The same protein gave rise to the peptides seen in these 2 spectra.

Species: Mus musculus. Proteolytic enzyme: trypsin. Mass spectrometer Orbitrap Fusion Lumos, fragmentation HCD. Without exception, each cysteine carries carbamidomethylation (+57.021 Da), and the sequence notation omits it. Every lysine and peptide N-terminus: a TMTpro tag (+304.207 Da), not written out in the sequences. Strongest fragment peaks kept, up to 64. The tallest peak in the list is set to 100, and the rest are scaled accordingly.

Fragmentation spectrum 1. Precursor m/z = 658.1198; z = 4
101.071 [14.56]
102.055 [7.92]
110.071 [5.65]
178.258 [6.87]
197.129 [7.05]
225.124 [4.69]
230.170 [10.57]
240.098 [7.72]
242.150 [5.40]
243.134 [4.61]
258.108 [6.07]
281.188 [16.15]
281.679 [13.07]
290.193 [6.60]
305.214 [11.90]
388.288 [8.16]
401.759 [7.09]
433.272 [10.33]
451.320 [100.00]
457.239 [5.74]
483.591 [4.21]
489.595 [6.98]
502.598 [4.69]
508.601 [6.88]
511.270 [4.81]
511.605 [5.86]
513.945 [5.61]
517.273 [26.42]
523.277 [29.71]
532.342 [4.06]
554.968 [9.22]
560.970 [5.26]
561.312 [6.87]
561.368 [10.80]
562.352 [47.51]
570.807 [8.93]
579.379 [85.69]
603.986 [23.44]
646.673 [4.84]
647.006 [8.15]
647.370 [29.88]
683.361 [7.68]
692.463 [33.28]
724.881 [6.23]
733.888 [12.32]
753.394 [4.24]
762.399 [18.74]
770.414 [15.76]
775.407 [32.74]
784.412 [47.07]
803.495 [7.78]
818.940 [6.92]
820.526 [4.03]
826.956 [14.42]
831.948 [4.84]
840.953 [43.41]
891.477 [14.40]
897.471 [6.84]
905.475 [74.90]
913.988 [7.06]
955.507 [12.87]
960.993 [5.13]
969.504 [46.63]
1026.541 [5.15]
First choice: QVDEHARPQTTLEQLQK, 99%
Fragment assignments:
101.071 [14.56] Imm-Q
102.055 [7.92] Imm-E
110.071 [5.65] Imm-H
178.258 [6.87] ?
197.129 [7.05] ?
225.124 [4.69] internal-LE-H2O
230.170 [10.57] ?
240.098 [7.72] internal-EQ-H2O
242.150 [5.40] internal-QL
243.134 [4.61] internal-LE
258.108 [6.07] internal-EQ
281.188 [16.15] ?
281.679 [13.07] y2-NH3²⁺
290.193 [6.60] y2²⁺
305.214 [11.90] tag ion
388.288 [8.16] ?
401.759 [7.09] ?
433.272 [10.33] b1
451.320 [100.00] y1
457.239 [5.74] b5²⁺
483.591 [4.21] ?
489.595 [6.98] b10³⁺
502.598 [4.69] ?
508.601 [6.88] ?
511.270 [4.81] ?
511.605 [5.86] ?
513.945 [5.61] ?
517.273 [26.42] ?
523.277 [29.71] b11³⁺
532.342 [4.06] b2
554.968 [9.22] ?
560.970 [5.26] b12³⁺
561.312 [6.87] ?
561.368 [10.80] y2-H2O
562.352 [47.51] y2-NH3
570.807 [8.93] b7²⁺
579.379 [85.69] y2
603.986 [23.44] b13³⁺
646.673 [4.84] b14³⁺
647.006 [8.15] b14³⁺ iso1
647.370 [29.88] b3
683.361 [7.68] b9²⁺
692.463 [33.28] y3
724.881 [6.23] b10-H2O²⁺
733.888 [12.32] b10²⁺
753.394 [4.24] ?
762.399 [18.74] ?
770.414 [15.76] ?
775.407 [32.74] b11-H2O²⁺
784.412 [47.07] b11²⁺
803.495 [7.78] y4-NH3
818.940 [6.92] ?
820.526 [4.03] y4
826.956 [14.42] ?
831.948 [4.84] b12-H2O²⁺
840.953 [43.41] b12²⁺
891.477 [14.40] ?
897.471 [6.84] ?
905.475 [74.90] b13²⁺
913.988 [7.06] ?
955.507 [12.87] ?
960.993 [5.13] b14-NH3²⁺
969.504 [46.63] b14²⁺
1026.541 [5.15] ?

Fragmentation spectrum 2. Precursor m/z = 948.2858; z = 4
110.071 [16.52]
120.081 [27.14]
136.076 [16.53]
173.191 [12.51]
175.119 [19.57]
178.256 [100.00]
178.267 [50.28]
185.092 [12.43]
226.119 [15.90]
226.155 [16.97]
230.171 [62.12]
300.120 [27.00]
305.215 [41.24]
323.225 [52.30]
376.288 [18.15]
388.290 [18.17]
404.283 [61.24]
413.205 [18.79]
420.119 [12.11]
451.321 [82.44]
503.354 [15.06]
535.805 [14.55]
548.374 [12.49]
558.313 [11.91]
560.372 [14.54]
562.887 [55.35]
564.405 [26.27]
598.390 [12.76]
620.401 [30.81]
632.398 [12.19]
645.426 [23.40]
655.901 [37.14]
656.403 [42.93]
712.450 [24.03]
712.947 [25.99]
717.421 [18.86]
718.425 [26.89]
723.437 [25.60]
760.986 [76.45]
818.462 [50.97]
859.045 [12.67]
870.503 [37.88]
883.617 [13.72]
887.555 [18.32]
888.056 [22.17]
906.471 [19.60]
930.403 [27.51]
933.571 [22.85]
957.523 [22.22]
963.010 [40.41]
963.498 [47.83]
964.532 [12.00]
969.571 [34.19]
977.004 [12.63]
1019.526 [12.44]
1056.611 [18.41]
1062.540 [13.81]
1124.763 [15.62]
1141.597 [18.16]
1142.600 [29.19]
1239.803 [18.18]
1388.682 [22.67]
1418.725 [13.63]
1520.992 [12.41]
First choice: VVGYFVSGCDPTIM(ox)GIGPVPAIN(deam)GALKK, 85%; else VVGYFVSGCDP(ox)TIMGIGPVPAIN(deam)GALKK, 15%
The doubt is over which residue is modified.
Fragment assignments, assuming the first:
110.071 [16.52] ?
120.081 [27.14] Imm-F
136.076 [16.53] Imm-Y
173.191 [12.51] ?
175.119 [19.57] ?
178.256 [100.00] ?
178.267 [50.28] ?
185.092 [12.43] ?
226.119 [15.90] ?
226.155 [16.97] ?
230.171 [62.12] ?
300.120 [27.00] ?
305.215 [41.24] tag ion
323.225 [52.30] ?
376.288 [18.15] a1
388.290 [18.17] ?
404.283 [61.24] b1
413.205 [18.79] ?
420.119 [12.11] internal-SGCD
451.321 [82.44] y1
503.354 [15.06] b2
535.805 [14.55] ?
548.374 [12.49] ?
558.313 [11.91] ?
560.372 [14.54] b3
562.887 [55.35] y5²⁺
564.405 [26.27] ?
598.390 [12.76] ?
620.401 [30.81] y6²⁺
632.398 [12.19] ?
645.426 [23.40] ?
655.901 [37.14] ?
656.403 [42.93] ?
712.450 [24.03] ?
712.947 [25.99] ?
717.421 [18.86] ?
718.425 [26.89] ?
723.437 [25.60] b4
760.986 [76.45] y9²⁺
818.462 [50.97] ?
859.045 [12.67] y11²⁺
870.503 [37.88] b5
883.617 [13.72] y2
887.555 [18.32] y12²⁺
888.056 [22.17] y12²⁺ iso1
906.471 [19.60] ?
930.403 [27.51] ?
933.571 [22.85] ?
957.523 [22.22] ?
963.010 [40.41] ?
963.498 [47.83] ?
964.532 [12.00] ?
969.571 [34.19] b6
977.004 [12.63] ?
1019.526 [12.44] ?
1056.611 [18.41] b7
1062.540 [13.81] ?
1124.763 [15.62] y5
1141.597 [18.16] ?
1142.600 [29.19] ?
1239.803 [18.18] y6
1388.682 [22.67] b10
1418.725 [13.63] ?
1520.992 [12.41] ?

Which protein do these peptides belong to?
3-ketoacyl-CoA thiolase, mitochondrial (Acaa2, Q8BWT1).

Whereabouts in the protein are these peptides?
QVDEHARPQTTLEQLQK (218-234), VVGYFVSGCDPTIMGIGPVPAINGALKK (279-306).

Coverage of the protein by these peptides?
45 of its 397 residues (11%).